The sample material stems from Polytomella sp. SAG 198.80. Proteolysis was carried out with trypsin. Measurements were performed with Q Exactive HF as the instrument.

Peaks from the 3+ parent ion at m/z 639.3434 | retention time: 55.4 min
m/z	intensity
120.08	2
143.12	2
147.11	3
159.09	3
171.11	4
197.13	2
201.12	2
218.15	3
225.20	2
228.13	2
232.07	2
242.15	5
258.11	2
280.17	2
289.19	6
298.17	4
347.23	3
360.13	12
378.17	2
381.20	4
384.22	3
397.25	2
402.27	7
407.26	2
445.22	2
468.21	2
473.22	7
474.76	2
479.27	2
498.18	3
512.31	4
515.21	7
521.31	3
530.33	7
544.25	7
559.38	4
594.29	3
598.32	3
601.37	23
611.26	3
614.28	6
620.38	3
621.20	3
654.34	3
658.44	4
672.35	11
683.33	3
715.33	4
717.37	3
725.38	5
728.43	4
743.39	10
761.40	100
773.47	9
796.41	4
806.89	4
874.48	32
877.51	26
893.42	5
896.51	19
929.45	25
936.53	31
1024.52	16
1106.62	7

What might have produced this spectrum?
  ITTVQEAADLIC[Carbamidomethyl]AQIAAK (99%)

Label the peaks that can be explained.
y1+ 147.11
b2-H2O+ 197.13
y2-NH3+ 201.12
y2+ 218.15
internal VQ 228.13
internal C[Carbamidomethyl]A 232.07
internal QI 242.15
internal QE 258.11
y3+ 289.19
b3-H2O+ 298.17
internal C[Carbamidomethyl]AQ 360.13
y7++ 381.20
internal AQIA 384.22
b4-H2O+ 397.25
y4+ 402.27
internal IC[Carbamidomethyl]AQ 473.22
y5+ 530.33
y6+ 601.37
b6-H2O+ 654.34
b6+ 672.35
b7-H2O+ 725.38
b7+ 743.39
y7+ 761.40
y8+ 874.48
b9+ 929.45
b10-H2O+ 1024.52

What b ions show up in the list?
b6, b7 and b9.